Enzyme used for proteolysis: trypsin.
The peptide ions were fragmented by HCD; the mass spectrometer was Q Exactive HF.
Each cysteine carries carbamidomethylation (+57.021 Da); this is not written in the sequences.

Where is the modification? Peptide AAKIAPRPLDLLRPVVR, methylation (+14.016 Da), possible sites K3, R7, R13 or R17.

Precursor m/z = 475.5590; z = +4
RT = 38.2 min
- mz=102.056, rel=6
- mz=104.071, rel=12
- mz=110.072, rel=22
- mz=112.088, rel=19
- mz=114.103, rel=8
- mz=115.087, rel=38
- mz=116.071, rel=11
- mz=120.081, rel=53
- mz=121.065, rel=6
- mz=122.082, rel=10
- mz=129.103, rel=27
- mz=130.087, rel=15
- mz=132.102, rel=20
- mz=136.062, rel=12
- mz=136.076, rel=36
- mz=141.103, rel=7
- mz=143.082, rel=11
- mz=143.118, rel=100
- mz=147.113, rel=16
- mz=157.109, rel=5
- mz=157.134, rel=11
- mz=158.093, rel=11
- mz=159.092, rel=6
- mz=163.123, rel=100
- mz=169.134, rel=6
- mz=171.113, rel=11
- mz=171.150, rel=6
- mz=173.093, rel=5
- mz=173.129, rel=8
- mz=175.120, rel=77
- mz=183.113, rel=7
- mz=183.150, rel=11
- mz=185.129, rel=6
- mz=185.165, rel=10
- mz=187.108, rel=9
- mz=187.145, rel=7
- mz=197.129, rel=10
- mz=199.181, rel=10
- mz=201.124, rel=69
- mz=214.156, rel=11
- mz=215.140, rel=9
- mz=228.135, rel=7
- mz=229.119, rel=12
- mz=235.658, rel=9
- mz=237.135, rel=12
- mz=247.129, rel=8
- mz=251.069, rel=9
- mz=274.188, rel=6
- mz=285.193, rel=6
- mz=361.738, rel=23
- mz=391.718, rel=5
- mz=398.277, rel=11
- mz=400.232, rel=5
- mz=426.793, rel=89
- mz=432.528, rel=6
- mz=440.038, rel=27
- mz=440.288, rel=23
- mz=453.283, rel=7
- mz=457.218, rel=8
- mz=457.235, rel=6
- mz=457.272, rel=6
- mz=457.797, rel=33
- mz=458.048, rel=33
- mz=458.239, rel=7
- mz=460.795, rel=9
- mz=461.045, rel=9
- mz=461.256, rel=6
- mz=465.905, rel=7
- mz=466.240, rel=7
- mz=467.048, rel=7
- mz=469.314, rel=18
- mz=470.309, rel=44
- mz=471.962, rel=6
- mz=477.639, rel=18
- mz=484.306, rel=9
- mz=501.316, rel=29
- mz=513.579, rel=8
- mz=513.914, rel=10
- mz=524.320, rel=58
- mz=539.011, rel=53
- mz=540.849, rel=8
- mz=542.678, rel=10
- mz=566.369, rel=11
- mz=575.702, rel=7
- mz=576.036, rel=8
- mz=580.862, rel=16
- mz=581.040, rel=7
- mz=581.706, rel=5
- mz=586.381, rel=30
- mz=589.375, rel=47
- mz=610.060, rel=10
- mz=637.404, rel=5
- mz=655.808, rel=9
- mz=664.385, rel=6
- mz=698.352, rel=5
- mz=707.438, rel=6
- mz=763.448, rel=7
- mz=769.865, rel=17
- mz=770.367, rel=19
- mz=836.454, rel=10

Evidence: y12+++ at 477.639, y13+++ at 501.316 and y14+++ at 539.011. Fits K3. Does not fit R7. The ion evidence from y7++ at 426.793, b10++ at 524.320 and y14+++ at 539.011 matches a modified K3 and not a modification on R13. The site that agrees with y1 at 175.120, y7++ at 426.793 and b10++ at 524.320 is K3 and not R17. The site is K3, that is, AAK(me)IAPRPLDLLRPVVR.

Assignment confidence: 90%
Peak identities: R-NH3 immonium (112.088), a2 (115.087), b2 (143.082), y1-H2O (157.109), internal IA-CO (157.134), y1-NH3 (158.093), internal PV-CO (169.134), y1 (175.120), internal IA (185.129), internal PV (197.129), internal LD-CO (201.124), internal AK(me) (214.156), internal LD (229.119), y4++ (235.658), y2 (274.188), b3 (285.193), b7++ (361.738), b4 (398.277), y7++ (426.793), y15++++ (440.038), y15++++ M+1 (440.288), y4-NH3 (453.283), b9-H2O++ (457.797), b5 (469.314), y4 (470.309), y12+++ (477.639), y8++ (484.306), y13+++ (501.316), b10++ (524.320), y14+++ (539.011), y9++ (540.849), b15+++ (542.678), b6 (566.369), b16+++ (575.702), b16+++ M+1 (576.036), b11++ (580.862), y15+++ (586.381), y10++ (589.375), y16+++ (610.060), b12++ (637.404), y12-NH3++ (707.438)